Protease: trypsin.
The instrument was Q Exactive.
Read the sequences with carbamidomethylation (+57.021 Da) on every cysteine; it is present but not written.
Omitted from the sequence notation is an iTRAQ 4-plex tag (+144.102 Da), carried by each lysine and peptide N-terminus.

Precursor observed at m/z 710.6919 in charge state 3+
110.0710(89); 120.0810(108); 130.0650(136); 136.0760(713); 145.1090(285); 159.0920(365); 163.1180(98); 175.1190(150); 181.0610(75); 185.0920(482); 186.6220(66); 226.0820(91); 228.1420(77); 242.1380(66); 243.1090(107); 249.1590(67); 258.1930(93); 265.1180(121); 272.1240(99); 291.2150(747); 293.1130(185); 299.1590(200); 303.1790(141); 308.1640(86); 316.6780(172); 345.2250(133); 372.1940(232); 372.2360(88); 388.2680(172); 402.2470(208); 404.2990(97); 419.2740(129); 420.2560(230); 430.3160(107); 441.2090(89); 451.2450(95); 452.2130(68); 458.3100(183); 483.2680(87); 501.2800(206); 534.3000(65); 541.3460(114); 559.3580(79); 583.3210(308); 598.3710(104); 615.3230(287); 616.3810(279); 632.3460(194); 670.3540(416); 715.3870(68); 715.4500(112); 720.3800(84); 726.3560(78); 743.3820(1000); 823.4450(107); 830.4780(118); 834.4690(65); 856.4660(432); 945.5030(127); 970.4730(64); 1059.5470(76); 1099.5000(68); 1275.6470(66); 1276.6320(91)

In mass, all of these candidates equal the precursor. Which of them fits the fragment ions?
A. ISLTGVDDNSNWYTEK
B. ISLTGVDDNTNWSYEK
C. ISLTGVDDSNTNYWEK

Answer: B
How many b and y ions does each candidate match? 11 for A, 14 for B and 10 for C.

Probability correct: 99%
Explained peaks: y1 at 291.2150, y2 at 420.2560, y3 at 583.3210, y4 at 670.3540, y6 at 970.4730, b1 at 258.1930, b2 at 345.2250, b3 at 458.3100, b4 at 559.3580, b5 at 616.3810, b6 at 715.4500, b7 at 830.4780, b8 at 945.5030, b9 at 1059.5470, y2-H2O at 402.2470, b4-H2O at 541.3460, b5-H2O at 598.3710, a3 at 430.3160, YE-CO internal at 265.1180, GVD internal at 272.1240, YE internal at 293.1130, Y immonium at 136.0760, W immonium at 159.0920, tag ion at 145.1090